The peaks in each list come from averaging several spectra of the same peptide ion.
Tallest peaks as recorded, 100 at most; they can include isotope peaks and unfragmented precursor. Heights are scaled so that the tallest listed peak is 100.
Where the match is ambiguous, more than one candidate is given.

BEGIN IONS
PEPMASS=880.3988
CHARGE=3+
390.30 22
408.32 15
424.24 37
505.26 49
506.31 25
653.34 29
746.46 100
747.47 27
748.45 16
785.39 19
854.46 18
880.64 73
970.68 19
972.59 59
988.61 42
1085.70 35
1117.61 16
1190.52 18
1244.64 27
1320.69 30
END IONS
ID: EMYLPGHDYTISDEELAGIDENK (fairly high, 90%)
Modified residues: none
Order taken from the database: E1-Y3, L4-I11, S12-D13, E15-L16, A17-I19, E21-K23
Explained peaks:
* 390.30 = y3
* 424.24 = b3
* 505.26 = y4
* 746.46 = y7
* 747.47 = y7 isotope
* 988.61 = y9
* 1117.61 = y10
* 1320.69 = b11

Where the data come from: Sample: Zea mays. The spectra were recorded with HCD fragmentation. Fragments were measured at unit resolution, so match them within 0.5 m/z.